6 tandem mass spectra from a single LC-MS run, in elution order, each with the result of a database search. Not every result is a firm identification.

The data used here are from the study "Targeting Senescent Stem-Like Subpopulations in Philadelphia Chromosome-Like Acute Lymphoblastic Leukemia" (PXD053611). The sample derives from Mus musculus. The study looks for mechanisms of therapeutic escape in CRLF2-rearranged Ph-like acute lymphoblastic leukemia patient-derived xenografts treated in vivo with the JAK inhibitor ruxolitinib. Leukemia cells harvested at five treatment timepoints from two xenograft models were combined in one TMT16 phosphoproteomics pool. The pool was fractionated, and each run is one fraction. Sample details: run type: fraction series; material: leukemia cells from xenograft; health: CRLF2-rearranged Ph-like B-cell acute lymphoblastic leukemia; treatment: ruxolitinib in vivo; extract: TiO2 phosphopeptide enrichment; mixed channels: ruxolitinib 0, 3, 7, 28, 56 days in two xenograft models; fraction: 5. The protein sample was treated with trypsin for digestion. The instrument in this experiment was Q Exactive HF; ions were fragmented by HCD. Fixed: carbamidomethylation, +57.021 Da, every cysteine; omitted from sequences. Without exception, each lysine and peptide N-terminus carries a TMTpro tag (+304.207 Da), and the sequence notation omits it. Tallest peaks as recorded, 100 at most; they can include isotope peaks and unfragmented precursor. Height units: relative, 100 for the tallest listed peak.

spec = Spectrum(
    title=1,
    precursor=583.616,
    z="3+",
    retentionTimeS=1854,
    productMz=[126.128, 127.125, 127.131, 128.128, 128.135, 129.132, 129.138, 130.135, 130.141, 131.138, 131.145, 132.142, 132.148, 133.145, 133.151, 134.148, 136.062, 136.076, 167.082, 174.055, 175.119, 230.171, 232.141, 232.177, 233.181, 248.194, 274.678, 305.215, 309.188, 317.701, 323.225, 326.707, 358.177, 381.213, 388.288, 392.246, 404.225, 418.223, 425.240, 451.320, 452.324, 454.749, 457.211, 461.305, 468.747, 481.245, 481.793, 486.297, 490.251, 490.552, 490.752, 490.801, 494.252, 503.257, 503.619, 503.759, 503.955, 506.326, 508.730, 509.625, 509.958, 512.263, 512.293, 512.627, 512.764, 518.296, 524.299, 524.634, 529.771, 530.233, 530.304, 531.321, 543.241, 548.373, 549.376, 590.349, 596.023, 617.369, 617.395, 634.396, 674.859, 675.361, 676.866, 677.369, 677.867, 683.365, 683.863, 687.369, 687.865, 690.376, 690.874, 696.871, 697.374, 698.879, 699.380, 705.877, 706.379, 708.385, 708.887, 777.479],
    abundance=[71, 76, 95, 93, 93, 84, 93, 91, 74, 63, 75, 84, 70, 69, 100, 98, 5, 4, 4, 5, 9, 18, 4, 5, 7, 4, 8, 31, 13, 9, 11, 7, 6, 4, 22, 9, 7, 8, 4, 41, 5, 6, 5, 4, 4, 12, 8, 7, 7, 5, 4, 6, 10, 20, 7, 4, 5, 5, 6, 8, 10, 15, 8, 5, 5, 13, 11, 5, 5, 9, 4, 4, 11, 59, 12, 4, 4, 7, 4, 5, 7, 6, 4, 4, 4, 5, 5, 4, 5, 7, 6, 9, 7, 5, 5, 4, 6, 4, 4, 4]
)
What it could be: unassigned

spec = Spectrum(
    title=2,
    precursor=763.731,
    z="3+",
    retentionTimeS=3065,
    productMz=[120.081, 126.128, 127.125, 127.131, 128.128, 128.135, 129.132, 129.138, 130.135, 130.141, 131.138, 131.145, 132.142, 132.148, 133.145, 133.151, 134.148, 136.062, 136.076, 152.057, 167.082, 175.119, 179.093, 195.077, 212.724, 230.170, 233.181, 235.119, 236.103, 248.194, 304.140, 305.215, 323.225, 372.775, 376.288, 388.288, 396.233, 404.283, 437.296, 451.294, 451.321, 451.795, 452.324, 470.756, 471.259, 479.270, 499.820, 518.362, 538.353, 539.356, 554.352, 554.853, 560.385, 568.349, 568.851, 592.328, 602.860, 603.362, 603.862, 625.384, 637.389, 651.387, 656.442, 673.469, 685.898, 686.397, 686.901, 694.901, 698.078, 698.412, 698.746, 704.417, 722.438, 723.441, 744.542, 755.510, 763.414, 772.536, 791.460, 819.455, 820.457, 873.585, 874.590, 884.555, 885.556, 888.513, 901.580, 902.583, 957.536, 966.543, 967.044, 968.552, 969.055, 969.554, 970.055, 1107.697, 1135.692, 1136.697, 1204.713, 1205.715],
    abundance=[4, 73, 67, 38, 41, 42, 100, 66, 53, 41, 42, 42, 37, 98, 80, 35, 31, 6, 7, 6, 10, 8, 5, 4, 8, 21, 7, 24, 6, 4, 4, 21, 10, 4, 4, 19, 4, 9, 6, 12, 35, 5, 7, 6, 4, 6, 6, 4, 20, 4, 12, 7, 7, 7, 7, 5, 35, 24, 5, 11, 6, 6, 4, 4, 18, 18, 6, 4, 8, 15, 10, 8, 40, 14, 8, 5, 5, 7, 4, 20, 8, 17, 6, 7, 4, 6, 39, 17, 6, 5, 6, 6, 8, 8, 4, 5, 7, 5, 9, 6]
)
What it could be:
1. VRLVEPHS(+79.97)PS(+79.97)PSSK isolated at M+1	0.99
Fragment matches: [(126.13, "tag reporter"), (127.13, "tag reporter"), (127.13, "tag reporter"), (128.13, "tag reporter"), (128.14, "tag reporter"), (129.13, "tag reporter"), (129.14, "tag reporter"), (130.14, "tag reporter"), (130.14, "tag reporter"), (131.14, "tag reporter"), (131.15, "tag reporter"), (132.14, "tag reporter"), (132.15, "tag reporter"), (133.15, "tag reporter"), (133.15, "tag reporter"), (134.15, "tag reporter"), (235.12, "internal PH"), (305.22, "intact tag"), (376.29, "a1"), (396.23, "y5-H3PO4++"), (404.28, "b1"), (451.29, "b5++"), (451.32, "y1"), (451.80, "b5++ 13C"), (452.32, "y1 13C"), (499.82, "b6++"), (538.35, "y2"), (539.36, "y2 13C"), (560.39, "b2"), (568.35, "b7++"), (568.85, "b7++ 13C"), (602.86, "b8-H3PO4++"), (603.36, "b8-H3PO4++ 13C"), (603.86, "b8-H3PO4++ 13C2"), (625.38, "y3"), (651.39, "b9-H3PO4++"), (656.44, "b3-NH3"), (673.47, "b3"), (722.44, "y4"), (723.44, "y4 13C"), (744.54, "a4"), (755.51, "b4-NH3"), (772.54, "b4"), (791.46, "y5-H3PO4"), (873.59, "a5"), (874.59, "a5 13C"), (884.56, "b5-NH3"), (885.56, "b5-NH3 13C"), (888.51, "y6-H3PO4"), (901.58, "b5"), (902.58, "b5 13C"), (1107.70, "a7"), (1135.69, "b7"), (1136.70, "b7 13C"), (1204.71, "b8-H3PO4"), (1205.72, "b8-H3PO4 13C")]

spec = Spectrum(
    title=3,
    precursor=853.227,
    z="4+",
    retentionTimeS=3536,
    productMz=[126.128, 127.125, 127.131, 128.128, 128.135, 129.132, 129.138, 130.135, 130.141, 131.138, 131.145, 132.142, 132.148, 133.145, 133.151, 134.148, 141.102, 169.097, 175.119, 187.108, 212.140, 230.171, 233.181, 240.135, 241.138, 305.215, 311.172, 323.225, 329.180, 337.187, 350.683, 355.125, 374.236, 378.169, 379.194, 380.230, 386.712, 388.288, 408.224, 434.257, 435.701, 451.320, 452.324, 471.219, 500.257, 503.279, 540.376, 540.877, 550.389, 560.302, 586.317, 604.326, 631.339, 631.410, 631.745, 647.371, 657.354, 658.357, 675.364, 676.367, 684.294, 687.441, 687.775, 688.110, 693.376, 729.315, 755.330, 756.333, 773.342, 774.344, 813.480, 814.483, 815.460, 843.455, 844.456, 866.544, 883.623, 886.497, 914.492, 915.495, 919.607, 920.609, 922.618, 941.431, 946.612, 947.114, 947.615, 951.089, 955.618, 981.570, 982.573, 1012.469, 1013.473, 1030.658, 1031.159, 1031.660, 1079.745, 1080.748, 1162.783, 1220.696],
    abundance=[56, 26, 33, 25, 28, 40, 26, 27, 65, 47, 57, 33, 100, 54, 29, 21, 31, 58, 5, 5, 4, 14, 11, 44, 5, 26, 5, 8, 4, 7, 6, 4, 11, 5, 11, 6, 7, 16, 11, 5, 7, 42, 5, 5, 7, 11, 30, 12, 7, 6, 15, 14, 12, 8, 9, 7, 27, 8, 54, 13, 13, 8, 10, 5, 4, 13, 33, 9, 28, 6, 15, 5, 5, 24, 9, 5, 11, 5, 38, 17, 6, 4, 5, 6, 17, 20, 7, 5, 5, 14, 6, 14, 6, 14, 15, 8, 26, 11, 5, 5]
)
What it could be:
1. S(+79.97)ETAPAAPAAPAPAEKT(+79.97)PVKK isolated at M+1	0.99
Fragment matches: [(126.13, "tag reporter"), (127.13, "tag reporter"), (127.13, "tag reporter"), (128.13, "tag reporter"), (128.14, "tag reporter"), (129.13, "tag reporter"), (129.14, "tag reporter"), (130.14, "tag reporter"), (130.14, "tag reporter"), (131.14, "tag reporter"), (131.15, "tag reporter"), (132.14, "tag reporter"), (132.15, "tag reporter"), (133.15, "tag reporter"), (133.15, "tag reporter"), (134.15, "tag reporter"), (240.14, "internal APA"), (241.14, "internal APA 13C"), (305.22, "intact tag"), (311.17, "internal APAA"), (337.19, "internal PAAP"), (408.22, "internal PAAPA"), (451.32, "y1"), (452.32, "y1 13C"), (503.28, "b2-H3PO4"), (540.38, "y4++"), (540.88, "y4++ 13C"), (604.33, "b3-H3PO4"), (675.36, "b4-H3PO4"), (676.37, "b4-H3PO4 13C"), (684.29, "b3-H2O"), (755.33, "b4-H2O"), (756.33, "b4-H2O 13C"), (773.34, "b4"), (774.34, "b4 13C"), (843.46, "b6-H3PO4"), (844.46, "b6-H3PO4 13C"), (883.62, "y2"), (914.49, "b7-H3PO4"), (915.50, "b7-H3PO4 13C"), (941.43, "b6"), (946.61, "y9-H3PO4++"), (947.11, "y9-H3PO4++ 13C"), (947.62, "y9-H3PO4++ 13C2"), (1012.47, "b7"), (1013.47, "b7 13C"), (1030.66, "y11-H3PO4++"), (1031.16, "y11-H3PO4++ 13C"), (1031.66, "y11-H3PO4++ 13C2"), (1079.75, "y4"), (1080.75, "y4 13C"), (1162.78, "y5-H3PO4")]

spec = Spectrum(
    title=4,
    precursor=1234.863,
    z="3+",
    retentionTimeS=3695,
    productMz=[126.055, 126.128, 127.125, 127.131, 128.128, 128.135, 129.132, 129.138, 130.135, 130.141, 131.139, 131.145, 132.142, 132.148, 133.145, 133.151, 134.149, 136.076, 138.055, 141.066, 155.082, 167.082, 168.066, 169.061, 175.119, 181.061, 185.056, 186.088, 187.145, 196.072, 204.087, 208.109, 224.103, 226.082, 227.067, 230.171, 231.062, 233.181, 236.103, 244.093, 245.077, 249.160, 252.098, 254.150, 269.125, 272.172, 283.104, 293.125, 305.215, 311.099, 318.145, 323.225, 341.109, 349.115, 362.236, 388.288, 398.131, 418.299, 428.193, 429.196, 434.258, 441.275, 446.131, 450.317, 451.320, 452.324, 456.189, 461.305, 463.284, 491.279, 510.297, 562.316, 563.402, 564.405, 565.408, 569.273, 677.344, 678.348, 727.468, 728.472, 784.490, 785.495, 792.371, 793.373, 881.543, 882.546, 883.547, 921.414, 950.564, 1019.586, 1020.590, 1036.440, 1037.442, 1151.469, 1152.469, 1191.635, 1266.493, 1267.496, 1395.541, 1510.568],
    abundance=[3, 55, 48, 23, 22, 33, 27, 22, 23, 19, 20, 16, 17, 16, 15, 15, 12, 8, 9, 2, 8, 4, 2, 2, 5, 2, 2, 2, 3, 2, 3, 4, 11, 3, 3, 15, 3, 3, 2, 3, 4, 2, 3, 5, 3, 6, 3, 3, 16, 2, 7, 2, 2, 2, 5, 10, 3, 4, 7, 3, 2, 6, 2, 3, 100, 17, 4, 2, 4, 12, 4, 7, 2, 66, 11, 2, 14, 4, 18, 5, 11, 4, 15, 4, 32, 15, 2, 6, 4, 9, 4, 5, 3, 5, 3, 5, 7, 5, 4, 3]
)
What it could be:
1. GEADDEDDDEDGQDNQGTLADGSS(+79.97)PGYLK isolated at M+1	0.98
Fragment matches: [(126.13, "tag reporter"), (127.13, "tag reporter"), (127.13, "tag reporter"), (128.13, "tag reporter"), (128.14, "tag reporter"), (129.13, "tag reporter"), (129.14, "tag reporter"), (130.14, "tag reporter"), (130.14, "tag reporter"), (131.14, "tag reporter"), (131.15, "tag reporter"), (132.14, "tag reporter"), (132.15, "tag reporter"), (133.15, "tag reporter"), (133.15, "tag reporter"), (134.15, "tag reporter"), (136.08, "imm. Y"), (155.08, "internal PG"), (186.09, "internal GQ"), (227.07, "internal DE-H2O"), (231.06, "internal DD"), (244.09, "internal QD"), (245.08, "internal DE"), (305.22, "intact tag"), (318.15, "internal PGY"), (362.24, "b1"), (441.28, "y5++"), (451.32, "y1"), (452.32, "y1 13C"), (463.28, "a2"), (491.28, "b2"), (562.32, "b3"), (564.41, "y2"), (565.41, "y2 13C"), (677.34, "b4"), (678.35, "b4 13C"), (727.47, "y3"), (728.47, "y3 13C"), (784.49, "y4"), (785.50, "y4 13C"), (792.37, "b5"), (793.37, "b5 13C"), (881.54, "y5"), (882.55, "y5 13C"), (883.55, "y5 13C2"), (921.41, "b6"), (950.56, "y6-H3PO4"), (1036.44, "b7"), (1037.44, "b7 13C"), (1151.47, "b8"), (1152.47, "b8 13C"), (1266.49, "b9"), (1267.50, "b9 13C"), (1395.54, "b10"), (1510.57, "b11")]

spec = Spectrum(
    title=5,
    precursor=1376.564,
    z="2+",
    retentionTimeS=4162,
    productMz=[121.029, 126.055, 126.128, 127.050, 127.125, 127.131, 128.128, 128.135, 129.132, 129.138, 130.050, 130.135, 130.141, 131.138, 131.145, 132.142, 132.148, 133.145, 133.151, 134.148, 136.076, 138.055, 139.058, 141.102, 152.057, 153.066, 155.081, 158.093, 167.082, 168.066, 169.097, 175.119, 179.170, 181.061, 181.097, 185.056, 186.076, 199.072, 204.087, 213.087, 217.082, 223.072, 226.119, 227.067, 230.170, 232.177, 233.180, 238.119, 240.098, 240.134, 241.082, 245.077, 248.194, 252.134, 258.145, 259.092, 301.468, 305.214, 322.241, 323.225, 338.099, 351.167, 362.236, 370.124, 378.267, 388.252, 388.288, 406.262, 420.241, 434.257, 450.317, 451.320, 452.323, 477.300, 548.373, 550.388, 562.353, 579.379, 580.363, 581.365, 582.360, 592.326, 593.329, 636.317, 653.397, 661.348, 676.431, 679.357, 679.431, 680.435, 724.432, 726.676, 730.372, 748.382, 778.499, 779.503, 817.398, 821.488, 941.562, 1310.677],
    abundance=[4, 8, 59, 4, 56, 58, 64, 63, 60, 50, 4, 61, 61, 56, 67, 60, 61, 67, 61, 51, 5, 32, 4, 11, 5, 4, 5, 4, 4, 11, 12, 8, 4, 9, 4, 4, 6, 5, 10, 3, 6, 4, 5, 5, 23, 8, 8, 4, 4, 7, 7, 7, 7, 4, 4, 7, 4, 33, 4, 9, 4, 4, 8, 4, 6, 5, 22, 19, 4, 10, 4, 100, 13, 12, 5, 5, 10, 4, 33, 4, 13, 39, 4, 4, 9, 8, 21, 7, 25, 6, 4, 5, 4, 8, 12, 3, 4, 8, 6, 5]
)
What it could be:
1. TADSS(+79.97)S(+79.97)S(+79.97)EDEEEYVVEK	0.90
Fragment matches: [(126.13, "tag reporter"), (127.13, "tag reporter"), (127.13, "tag reporter"), (128.13, "tag reporter"), (128.14, "tag reporter"), (129.13, "tag reporter"), (129.14, "tag reporter"), (130.14, "tag reporter"), (130.14, "tag reporter"), (131.14, "tag reporter"), (131.15, "tag reporter"), (132.14, "tag reporter"), (132.15, "tag reporter"), (133.15, "tag reporter"), (133.15, "tag reporter"), (134.15, "tag reporter"), (136.08, "imm. Y"), (305.21, "intact tag"), (378.27, "a1"), (406.26, "b1"), (451.32, "y1"), (452.32, "y1 13C"), (477.30, "b2"), (562.35, "y2-H2O"), (580.36, "y2"), (581.37, "y2 13C"), (592.33, "b3"), (593.33, "b3 13C"), (661.35, "b4-H2O"), (679.36, "b4"), (679.43, "y3"), (680.44, "y3 13C"), (748.38, "b5-H3PO4"), (778.50, "y4"), (779.50, "y4 13C"), (941.56, "y5"), (1310.68, "y8-H2O")]

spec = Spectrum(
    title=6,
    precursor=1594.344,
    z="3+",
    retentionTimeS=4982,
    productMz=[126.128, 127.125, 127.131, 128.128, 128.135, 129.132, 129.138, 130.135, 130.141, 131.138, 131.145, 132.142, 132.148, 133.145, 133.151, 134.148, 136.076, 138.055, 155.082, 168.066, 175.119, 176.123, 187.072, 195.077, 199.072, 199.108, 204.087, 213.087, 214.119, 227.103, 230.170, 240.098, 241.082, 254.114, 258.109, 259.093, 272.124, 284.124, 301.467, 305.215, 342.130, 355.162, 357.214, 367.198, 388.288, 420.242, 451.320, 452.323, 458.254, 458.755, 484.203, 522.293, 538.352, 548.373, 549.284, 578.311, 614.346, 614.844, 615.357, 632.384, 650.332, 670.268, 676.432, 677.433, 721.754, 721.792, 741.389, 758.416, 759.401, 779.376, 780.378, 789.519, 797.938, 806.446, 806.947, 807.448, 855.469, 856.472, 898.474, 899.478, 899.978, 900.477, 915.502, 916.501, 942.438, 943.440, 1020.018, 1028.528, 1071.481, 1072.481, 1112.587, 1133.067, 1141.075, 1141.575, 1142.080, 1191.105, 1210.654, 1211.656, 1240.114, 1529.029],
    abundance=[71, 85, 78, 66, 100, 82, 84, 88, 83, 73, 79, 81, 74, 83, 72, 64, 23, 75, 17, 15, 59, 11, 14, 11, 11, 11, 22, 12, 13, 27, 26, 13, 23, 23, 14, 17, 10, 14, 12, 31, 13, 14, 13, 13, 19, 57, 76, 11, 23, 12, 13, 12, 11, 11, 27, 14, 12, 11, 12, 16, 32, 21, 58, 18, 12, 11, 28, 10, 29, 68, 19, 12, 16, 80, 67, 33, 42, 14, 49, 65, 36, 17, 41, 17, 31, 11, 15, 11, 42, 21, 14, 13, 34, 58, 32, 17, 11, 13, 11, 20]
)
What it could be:
1. DETEYEYS(+79.97)GS(+79.97)EEEEEEVPEQEGEPSSIVNVPGESTLRR isolated at M+2	0.75
2. DETEYEY(+79.97)S(+79.97)GSEEEEEEVPEQEGEPSSIVNVPGESTLRR isolated at M+2	0.05
3. something unlisted	0.20
Positional isomers that this scan does not fully resolve.
Fragment matches for the first candidate: [(126.13, "tag reporter"), (127.13, "tag reporter"), (127.13, "tag reporter"), (128.13, "tag reporter"), (128.14, "tag reporter"), (129.13, "tag reporter"), (129.14, "tag reporter"), (130.14, "tag reporter"), (130.14, "tag reporter"), (131.14, "tag reporter"), (131.15, "tag reporter"), (132.14, "tag reporter"), (132.15, "tag reporter"), (133.15, "tag reporter"), (133.15, "tag reporter"), (134.15, "tag reporter"), (136.08, "imm. Y"), (175.12, "y1"), (176.12, "y1 13C"), (254.11, "internal PSS-H2O"), (272.12, "internal PSS"), (284.12, "internal GEP"), (305.22, "intact tag"), (355.16, "internal PEQ"), (420.24, "b1"), (458.25, "y8++"), (458.76, "y8++ 13C"), (484.20, "internal PEQE"), (549.28, "b2"), (614.35, "y11++"), (614.84, "y11++ 13C"), (615.36, "y5-NH3"), (632.38, "y5"), (650.33, "b3"), (670.27, "internal PEQEGE"), (779.38, "b4"), (780.38, "b4 13C"), (797.94, "y15-NH3++"), (806.45, "y15++"), (806.95, "y15++ 13C"), (807.45, "y15++ 13C2"), (898.47, "y8-NH3"), (899.48, "y17++"), (899.98, "y17++ 13C"), (900.48, "y17++ 13C2"), (915.50, "y8"), (916.50, "y8 13C"), (942.44, "b5"), (943.44, "b5 13C"), (1071.48, "b6"), (1072.48, "b6 13C"), (1141.08, "y21++"), (1141.58, "y21++ 13C"), (1142.08, "y21++ 13C2"), (1210.65, "y11-NH3"), (1211.66, "y11-NH3 13C")]